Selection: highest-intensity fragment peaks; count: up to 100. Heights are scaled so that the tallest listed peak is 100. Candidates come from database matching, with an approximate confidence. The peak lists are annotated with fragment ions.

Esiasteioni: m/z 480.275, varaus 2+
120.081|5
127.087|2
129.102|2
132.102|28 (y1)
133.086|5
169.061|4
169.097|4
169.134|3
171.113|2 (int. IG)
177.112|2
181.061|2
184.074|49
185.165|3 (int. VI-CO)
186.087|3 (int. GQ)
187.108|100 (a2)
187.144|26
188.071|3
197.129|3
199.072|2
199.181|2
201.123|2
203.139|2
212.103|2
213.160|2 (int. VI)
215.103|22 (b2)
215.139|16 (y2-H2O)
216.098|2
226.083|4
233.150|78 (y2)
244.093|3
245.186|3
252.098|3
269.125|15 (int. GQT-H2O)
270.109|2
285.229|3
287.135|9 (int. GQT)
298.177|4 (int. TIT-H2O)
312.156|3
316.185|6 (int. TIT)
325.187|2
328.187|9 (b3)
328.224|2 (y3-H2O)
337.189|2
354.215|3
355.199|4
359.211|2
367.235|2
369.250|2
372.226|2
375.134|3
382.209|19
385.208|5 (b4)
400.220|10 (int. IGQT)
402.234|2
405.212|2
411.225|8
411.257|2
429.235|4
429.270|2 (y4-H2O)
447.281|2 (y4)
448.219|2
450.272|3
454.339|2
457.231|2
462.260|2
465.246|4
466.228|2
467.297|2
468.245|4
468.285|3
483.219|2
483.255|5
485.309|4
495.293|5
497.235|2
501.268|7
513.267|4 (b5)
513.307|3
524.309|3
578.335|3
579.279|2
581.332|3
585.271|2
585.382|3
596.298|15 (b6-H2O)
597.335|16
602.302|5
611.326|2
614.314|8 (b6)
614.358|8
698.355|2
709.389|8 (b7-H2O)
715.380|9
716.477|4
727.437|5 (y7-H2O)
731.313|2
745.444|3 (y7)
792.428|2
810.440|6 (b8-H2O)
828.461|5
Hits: {"DVIGQTITI": "99%"}
Calculated mass: 958.5335 Da
Bonds covered: 7 of 8
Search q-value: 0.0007
Protein: Pre-mRNA 3'-end-processing factor FIP1 (FIP1L1, Q6UN15)
Taxon: Homo sapiens
Observed mass: 958.535 Da
Residues whose order the peaks leave open: D1-V2

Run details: Sample: Homo sapiens. These peptides were analyzed without prior protease digestion. Analysis was carried out on Orbitrap Ascend.